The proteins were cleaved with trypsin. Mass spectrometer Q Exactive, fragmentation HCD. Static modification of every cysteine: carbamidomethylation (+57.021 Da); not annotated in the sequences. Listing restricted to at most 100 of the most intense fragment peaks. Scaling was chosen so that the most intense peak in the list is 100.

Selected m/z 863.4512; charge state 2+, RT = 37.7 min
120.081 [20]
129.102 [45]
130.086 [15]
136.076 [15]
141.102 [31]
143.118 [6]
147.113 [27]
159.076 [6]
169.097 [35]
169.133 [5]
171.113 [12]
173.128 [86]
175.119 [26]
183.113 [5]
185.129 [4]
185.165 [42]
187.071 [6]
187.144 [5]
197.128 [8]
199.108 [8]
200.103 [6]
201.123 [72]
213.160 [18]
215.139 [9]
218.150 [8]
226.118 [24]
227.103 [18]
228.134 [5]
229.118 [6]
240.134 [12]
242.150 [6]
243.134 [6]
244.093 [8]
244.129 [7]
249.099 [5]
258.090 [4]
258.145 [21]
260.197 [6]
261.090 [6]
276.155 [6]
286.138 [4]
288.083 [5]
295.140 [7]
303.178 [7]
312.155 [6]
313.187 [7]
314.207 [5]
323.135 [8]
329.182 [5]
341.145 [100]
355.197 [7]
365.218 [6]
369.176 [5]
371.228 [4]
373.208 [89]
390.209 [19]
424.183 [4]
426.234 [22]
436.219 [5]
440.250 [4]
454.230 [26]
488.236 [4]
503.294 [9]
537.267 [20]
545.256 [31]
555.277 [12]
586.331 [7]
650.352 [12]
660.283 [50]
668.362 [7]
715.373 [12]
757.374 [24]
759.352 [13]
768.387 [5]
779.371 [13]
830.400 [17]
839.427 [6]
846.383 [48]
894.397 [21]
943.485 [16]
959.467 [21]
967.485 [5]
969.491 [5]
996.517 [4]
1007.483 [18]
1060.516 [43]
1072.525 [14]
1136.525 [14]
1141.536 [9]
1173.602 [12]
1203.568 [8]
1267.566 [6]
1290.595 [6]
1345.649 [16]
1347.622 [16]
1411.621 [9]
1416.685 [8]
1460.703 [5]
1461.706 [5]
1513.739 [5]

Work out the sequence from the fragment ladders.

At charge 2+, a precursor m/z of 863.4512 gives a neutral mass of 1724.888 Da.

From a start of water plus a proton (19.018), the y ions read from the C-terminal end:
y1 147.113: +128.095 = K
y2 276.155: +129.042 = E
y3 373.208: +97.053 = P
y4 488.236: +115.028 = D
y5 545.256: +57.020 = G
y6 660.283: +115.027 = a mass that would fit D
y7 759.352: +99.069 = V
y8 846.383: +87.031 = S
y9 959.467: +113.084 = L/I
y10 1060.516: +101.049 = T
y11 1173.602: +113.086 = L/I
y13 1345.649: +172.047 = a gap that may be D + G (this step gives no order)
y14 1416.685: +71.036 = A
y15 1513.739: +97.054 = P
Beyond the last y ion, up to the whole peptide (MH+): 212.16 = a gap that may be L/I + V (this step gives no order)

That gives [212.16]PA[172.047]LTLSV[115.027]GDPEK; these steps do not settle the rest. L stands for leucine or isoleucine, which have the same mass.

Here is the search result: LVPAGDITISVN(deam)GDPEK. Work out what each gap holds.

Gap 212.16 -> LV (212.152)
Gap 172.047 -> GD (172.048)
Gap 115.027 -> N(deam) (115.027)
The whole peptide comes to 1724.883 Da, against 1724.888 measured.

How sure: near certain, 99%
Peak labels:
m/z 341.145: internal PAGD
m/z 373.208: y3
m/z 660.283: y6
m/z 846.383: y8
m/z 129.102: y1-18
m/z 1060.516: y10
m/z 185.165: a2
m/z 545.256: y5
m/z 147.113: y1
m/z 454.230: internal PAGDI
m/z 226.118: internal PAG
m/z 757.374: y15^2+
m/z 258.145: y2-18
m/z 959.467: y9
m/z 213.160: b2
m/z 1345.649: y13
m/z 130.086: y1-17
m/z 759.352: y7
m/z 555.277: internal PAGDIT
m/z 1173.602: y11
m/z 1416.685: y14
m/z 244.093: internal AGD
m/z 355.197: y3-18
m/z 276.155: y2
m/z 1513.739: y15
m/z 288.083: internal N(deam)GD
m/z 286.138: internal GDI
m/z 488.236: y4